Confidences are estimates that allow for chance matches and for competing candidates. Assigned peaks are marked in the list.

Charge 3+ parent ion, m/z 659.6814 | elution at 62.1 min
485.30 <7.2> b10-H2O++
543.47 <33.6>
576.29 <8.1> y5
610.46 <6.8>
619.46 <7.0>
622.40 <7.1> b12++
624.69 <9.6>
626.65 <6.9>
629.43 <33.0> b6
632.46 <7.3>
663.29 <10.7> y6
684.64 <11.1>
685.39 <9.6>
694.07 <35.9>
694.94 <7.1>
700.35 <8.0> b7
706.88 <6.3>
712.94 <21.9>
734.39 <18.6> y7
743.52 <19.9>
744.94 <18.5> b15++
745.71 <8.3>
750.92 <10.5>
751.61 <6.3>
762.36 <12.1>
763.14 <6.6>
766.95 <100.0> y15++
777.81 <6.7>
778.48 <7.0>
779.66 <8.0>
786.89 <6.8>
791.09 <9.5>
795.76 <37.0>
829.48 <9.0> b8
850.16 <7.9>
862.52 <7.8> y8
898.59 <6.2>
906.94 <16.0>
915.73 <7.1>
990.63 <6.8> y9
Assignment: M[Oxidation]LALALAESAQQASSQTLK
Confidence in the match: 99%
Calculated monoisotopic mass: 1976.0248 Da
Mass error: -1.2 ppm
Matched intensity: 41%
Bond coverage: 10 of 18
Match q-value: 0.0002

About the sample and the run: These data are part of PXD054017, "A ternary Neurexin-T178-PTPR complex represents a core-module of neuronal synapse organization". Species in the dataset: Mus musculus and Rattus norvegicus. Conditions of this sample: material: brain membrane fraction; treatment: affinity purification with anti-NRX1A; method: Orbitrap Elite, CID top10. Protein cleavage by trypsin. Dissociation method: CID. Fragment m/z values are accurate only to about 0.5.